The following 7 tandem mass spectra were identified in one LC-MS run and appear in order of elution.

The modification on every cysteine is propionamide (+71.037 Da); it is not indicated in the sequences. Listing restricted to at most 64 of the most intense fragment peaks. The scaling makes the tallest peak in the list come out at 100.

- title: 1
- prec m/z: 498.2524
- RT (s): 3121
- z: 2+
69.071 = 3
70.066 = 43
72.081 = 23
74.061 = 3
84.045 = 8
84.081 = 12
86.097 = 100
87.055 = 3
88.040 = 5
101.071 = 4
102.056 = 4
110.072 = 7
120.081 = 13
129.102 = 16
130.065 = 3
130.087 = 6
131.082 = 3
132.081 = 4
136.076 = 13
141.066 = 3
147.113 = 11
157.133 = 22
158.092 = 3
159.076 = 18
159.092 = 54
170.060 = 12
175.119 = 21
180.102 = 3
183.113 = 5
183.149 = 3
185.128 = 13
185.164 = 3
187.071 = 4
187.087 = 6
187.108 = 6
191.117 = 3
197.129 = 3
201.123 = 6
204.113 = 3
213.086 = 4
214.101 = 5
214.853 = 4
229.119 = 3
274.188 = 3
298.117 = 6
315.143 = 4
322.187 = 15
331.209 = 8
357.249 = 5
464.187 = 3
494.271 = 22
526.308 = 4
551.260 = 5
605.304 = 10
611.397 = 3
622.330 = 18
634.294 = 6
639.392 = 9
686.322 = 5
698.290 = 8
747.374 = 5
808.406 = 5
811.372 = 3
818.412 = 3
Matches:
- IAIM[+15.9949]NDFR: 0.99
Mods: oxidation on M4
Chemical formula: C43H70N12O13S
Calculated monoisotopic mass: 994.4906 Da
Mass error: -0.4 ppm
Order taken from the database: I1-A2, N5-D6
Annotated peaks:
ion	m/z
Imm-L/I	86.097
a2+	157.133
y1+	175.119
y2+	322.187
b2+	185.128
Imm-F	120.081
y5+	698.290
y5-CH4SO+	634.294
y4+	551.260
Imm-D	88.040
y6-CH4SO+	747.374
y7-CH4SO+	818.412
y1-NH3+	158.092
Imm-N	87.055
y6+	811.372
Likely interfering peptide: DAWQYGVR [z=2] - b2+ 187.071, y2+ 274.188, y3+ 331.209, y4+ 494.271, y5+ 622.330, y6+ 808.406

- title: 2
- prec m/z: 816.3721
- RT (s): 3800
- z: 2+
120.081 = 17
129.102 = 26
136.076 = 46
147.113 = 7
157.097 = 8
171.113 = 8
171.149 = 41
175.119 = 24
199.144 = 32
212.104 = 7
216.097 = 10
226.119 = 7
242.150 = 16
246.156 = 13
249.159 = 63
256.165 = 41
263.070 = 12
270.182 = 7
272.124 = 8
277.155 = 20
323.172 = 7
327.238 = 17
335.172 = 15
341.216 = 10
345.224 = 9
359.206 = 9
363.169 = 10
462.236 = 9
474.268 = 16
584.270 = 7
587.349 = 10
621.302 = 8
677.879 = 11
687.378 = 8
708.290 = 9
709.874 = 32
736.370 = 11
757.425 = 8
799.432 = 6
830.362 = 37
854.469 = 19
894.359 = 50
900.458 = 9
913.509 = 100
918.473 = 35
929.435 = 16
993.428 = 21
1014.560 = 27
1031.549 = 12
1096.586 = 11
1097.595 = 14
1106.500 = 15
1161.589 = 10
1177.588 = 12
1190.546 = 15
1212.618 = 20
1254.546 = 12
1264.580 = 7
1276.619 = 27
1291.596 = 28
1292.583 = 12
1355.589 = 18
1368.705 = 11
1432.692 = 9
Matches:
- YITGGFVGEEEAGM[+15.9949]R: 0.90
Mods: oxidation on M14
Chemical formula: C70H106N18O25S
Calculated monoisotopic mass: 1630.7297 Da
Mass error: -0.0 ppm
Order taken from the database: Y1-I2, G4-F6, G8-E9, E10-M14
Annotated peaks:
ion	m/z
a2+	249.159
y8+	894.359
Imm-Y	136.076
y8-CH4SO+	830.362
y13-CH4SO+	1291.596
y1+	175.119
y9+	993.428
b2+	277.155
y13+	1355.589
Imm-F	120.081
y9-CH4SO+	929.435
y12-CH4SO+	1190.546
y12+	1254.546
b13-H2O+	1292.583
int TGGF	363.169
int TGG	216.097
y6+	708.290
b6-H2O+	621.302
Likely interfering peptide: VVGVDM[+15.9949]TPTQIEVAR [z=2] - b2+ 199.144, y2+ 246.156, b3+ 256.165, y3+ 345.224, y4+ 474.268, y5+ 587.349, y8+ 913.509, y9+ 1014.560, y10+ 1161.589, y11+ 1276.619

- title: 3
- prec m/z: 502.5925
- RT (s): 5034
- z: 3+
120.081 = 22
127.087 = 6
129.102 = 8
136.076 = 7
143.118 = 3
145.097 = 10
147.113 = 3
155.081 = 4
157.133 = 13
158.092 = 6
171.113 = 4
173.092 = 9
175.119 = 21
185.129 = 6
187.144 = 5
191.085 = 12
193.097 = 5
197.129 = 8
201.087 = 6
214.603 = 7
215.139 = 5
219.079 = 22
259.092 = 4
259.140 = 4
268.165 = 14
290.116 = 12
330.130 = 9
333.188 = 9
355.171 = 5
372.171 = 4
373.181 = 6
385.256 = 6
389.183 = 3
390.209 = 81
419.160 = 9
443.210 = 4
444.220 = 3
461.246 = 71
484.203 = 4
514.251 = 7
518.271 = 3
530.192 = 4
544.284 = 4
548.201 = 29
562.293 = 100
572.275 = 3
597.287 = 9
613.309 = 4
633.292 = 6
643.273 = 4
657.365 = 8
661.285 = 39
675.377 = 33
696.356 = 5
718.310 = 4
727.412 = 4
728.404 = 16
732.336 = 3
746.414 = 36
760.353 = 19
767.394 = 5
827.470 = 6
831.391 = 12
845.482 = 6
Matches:
- M[+15.9949]AAEEIVALTAGGTR: 0.99
Mods: oxidation on M1
Chemical formula: C62H108N18O23S
Calculated monoisotopic mass: 1504.7555 Da
Mass error: +0.1 ppm
Order taken from the database: M1-A2, G13-T14
Annotated peaks:
ion	m/z
y6+	562.293
y4+	390.209
y5+	461.246
b6+	661.285
y8+	746.414
y7+	675.377
b5+	548.201
b2+	219.079
y1+	175.119
b7+	760.353
y8-H2O+	728.404
int AL-CO	157.133
b8+	831.391
b3+	290.116
a2+	191.085
int TA-CO	145.097
int TA	173.092
y3+	333.188
b6-CH4SO+	597.287
int AEE	330.130
b4+	419.160
y7-H2O+	657.365
int LT-H2O	197.129
y4-NH3+	373.181
int AE	201.087
y9+	845.482
y9-H2O+	827.470
int AL	185.129
a6+	633.292
y1-NH3+	158.092
b7-CH4SO+	696.356
int LT-CO	187.144
int LT	215.139
b8-CH4SO+	767.394
b6-H2O+	643.273
int AEEI	443.210
y2-NH3+	259.140
int EE	259.092
int VA	171.113
b2-CH4SO+	155.081
b5-H2O+	530.192
b5-CH4SO+	484.203
y6-H2O+	544.284
int VA-CO	143.118
y5-NH3+	444.220

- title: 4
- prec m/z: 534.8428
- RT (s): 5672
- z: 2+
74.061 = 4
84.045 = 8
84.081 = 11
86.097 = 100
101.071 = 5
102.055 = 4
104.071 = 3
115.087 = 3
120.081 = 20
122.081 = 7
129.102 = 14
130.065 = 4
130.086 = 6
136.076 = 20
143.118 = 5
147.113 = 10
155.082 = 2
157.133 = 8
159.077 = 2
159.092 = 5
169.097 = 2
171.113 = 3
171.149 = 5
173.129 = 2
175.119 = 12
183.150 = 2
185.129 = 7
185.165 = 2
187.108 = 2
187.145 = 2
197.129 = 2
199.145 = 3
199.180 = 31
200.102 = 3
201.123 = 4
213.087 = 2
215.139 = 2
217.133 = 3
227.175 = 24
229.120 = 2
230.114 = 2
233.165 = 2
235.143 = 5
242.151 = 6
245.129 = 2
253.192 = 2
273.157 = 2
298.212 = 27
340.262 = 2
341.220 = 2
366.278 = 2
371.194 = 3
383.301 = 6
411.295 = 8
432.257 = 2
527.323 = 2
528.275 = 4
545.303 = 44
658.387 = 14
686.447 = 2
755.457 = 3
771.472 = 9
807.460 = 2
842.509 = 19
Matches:
- LLALLPSSVR: 0.98
Mods: none
Chemical formula: C49H89N13O13
Calculated monoisotopic mass: 1067.6703 Da
Mass error: +0.7 ppm
Order taken from the database: P6-V9
Annotated peaks:
ion	m/z
Imm-L/I	86.097
y5+	545.303
a2+	199.180
b3+	298.212
b2+	227.175
y8+	842.509
y6+	658.387
y1+	175.119
y7+	771.472
int LA-CO	157.133
b4+	411.295
int LA	185.129
a4+	383.301
y5-NH3+	528.275
int PSSV	371.194
int SV	187.108
y5++	273.157
int SV-H2O	169.097

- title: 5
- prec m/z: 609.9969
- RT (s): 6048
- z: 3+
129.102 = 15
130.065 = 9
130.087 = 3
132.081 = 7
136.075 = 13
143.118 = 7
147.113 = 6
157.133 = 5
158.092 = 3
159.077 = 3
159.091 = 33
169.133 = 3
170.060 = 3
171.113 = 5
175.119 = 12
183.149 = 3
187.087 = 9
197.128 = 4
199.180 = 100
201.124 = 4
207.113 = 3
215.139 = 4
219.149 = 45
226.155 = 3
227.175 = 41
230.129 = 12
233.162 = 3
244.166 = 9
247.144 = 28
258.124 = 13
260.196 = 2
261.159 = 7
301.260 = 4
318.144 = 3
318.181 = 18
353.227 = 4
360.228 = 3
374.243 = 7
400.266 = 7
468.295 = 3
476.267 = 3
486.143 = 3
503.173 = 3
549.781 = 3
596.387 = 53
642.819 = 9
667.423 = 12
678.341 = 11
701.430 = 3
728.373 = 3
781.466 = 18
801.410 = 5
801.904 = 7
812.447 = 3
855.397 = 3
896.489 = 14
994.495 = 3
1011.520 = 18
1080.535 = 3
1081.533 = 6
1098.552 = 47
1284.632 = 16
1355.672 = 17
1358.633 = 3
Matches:
- LIFVAWSDDNAPVRPK: 0.99
Mods: none
Chemical formula: C85H130N22O23
Calculated monoisotopic mass: 1826.9679 Da
Mass error: +0.5 ppm
Order taken from the database: P12-V13
Annotated peaks:
ion	m/z
a2+	199.180
y5+	596.387
y10+	1098.552
int FV-CO	219.149
b2+	227.175
Imm-W	159.091
int FV	247.144
y7+	781.466
y9+	1011.520
int FVA	318.181
y12+	1355.672
y11+	1284.632
y1-H2O+	129.102
y8+	896.489
int AW	258.124
y6+	667.423
int AW-CO	230.129
y12++	678.341
y2+	244.166
y11++	642.819
int IF	261.159
int VA-CO	143.118
y3+	400.266
b3+	374.243
y10-NH3+	1081.533
y1+	147.113
y14++	801.410
int VA	171.113
int PV	197.128
int PVR	353.227
y10++	549.781
y1-NH3+	130.087
int PV-CO	169.133
y10-H2O+	1080.535
int IF-CO	233.162
int IFV	360.228
y9-NH3+	994.495
y2-H2O+	226.155

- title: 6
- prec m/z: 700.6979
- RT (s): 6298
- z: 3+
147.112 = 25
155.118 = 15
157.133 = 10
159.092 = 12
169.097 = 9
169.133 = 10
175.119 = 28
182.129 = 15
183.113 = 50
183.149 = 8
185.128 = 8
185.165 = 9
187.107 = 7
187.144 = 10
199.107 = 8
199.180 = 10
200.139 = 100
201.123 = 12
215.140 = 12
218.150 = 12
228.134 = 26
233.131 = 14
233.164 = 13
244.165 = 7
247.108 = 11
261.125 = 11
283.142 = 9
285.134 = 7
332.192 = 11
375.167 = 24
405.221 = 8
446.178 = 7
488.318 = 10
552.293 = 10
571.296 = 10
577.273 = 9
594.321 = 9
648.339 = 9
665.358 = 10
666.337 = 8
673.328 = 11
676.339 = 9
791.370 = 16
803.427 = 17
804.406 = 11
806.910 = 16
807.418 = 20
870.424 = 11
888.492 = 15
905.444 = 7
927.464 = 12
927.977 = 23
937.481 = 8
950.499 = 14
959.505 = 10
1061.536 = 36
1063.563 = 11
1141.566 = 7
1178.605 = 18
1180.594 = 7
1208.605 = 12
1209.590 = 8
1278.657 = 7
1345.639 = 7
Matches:
- NIM[+15.9949]LPAVHFPNNAAYVNAK: 0.99
Mods: oxidation on M3
Chemical formula: C95H146N26O26S
Calculated monoisotopic mass: 2099.0622 Da
Mass error: +4.6 ppm
Order taken from the database: N1-I2, P5-V7, P10-A13, Y15-V16
Annotated peaks:
ion	m/z
a2+	200.139
y10+	1061.536
b2+	228.134
y1+	147.112
b3+	375.167
y15++ isotope	807.418
y15++	806.910
y2-NH3+	201.123
y2+	218.150
y11+	1208.605
y12++	673.328
y3+	332.192
int PAVHF	552.293
y6+	665.358
y5+	594.321
y6-NH3+	648.339
int PAVH	405.221
y12+	1345.639

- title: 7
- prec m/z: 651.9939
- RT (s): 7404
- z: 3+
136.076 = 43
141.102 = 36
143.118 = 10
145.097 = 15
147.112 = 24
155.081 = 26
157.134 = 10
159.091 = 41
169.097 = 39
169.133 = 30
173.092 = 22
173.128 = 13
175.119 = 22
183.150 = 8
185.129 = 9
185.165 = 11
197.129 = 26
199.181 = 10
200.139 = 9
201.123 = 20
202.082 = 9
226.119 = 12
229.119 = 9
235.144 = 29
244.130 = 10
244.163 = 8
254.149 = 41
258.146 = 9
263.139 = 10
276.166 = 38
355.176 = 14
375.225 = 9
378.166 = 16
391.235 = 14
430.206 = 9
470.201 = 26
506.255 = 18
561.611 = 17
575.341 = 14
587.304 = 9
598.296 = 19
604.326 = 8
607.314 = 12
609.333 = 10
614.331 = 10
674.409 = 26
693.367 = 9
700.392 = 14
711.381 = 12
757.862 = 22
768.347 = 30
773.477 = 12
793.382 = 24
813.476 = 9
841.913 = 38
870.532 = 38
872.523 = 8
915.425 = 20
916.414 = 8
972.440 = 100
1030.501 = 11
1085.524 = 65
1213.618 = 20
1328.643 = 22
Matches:
- ATVPAWDKLGFDFTETR: 0.99
Mods: none
Chemical formula: C90H132N22O27
Calculated monoisotopic mass: 1952.9632 Da
Mass error: -1.7 ppm
Order taken from the database: A1-T2, D12-F13, T14-E15
Annotated peaks:
ion	m/z
y8+	972.440
y9+	1085.524
Imm-W	159.091
b3-H2O+	254.149
int PA	169.097
y2+	276.166
y14++	841.913
int PA-CO	141.102
int VP-CO	169.133
y6+	768.347
int PAWD	470.201
b2-H2O+	155.081
int VP	197.129
y13++	793.382
y1+	175.119
y11+	1328.643
b2+	173.092
y12++	757.862
int TV	201.123
y7+	915.425
y10+	1213.618
int PAWDK	598.296
y4+	506.255
y14+++	561.611
int FTE	378.166
a2+	145.097
int PAW	355.176
int TV-CO	173.128
int PAWDKL	711.381
y10++	607.314
int DK	244.130
int WDK	430.206
a3+	244.163

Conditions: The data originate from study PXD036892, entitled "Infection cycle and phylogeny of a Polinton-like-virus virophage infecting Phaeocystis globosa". Viral lysates: SDS lysis, SDS-PAGE and in-gel trypsin digestion, 60 min gradient. Cells: SDS lysis, bead beating and sonication, S-Trap in-solution trypsin digestion, 120 min gradient. Nano-LC-MS/MS on Q Exactive Plus or HF, positive mode, data-dependent HCD. Protease used: trypsin. Fragmented by HCD.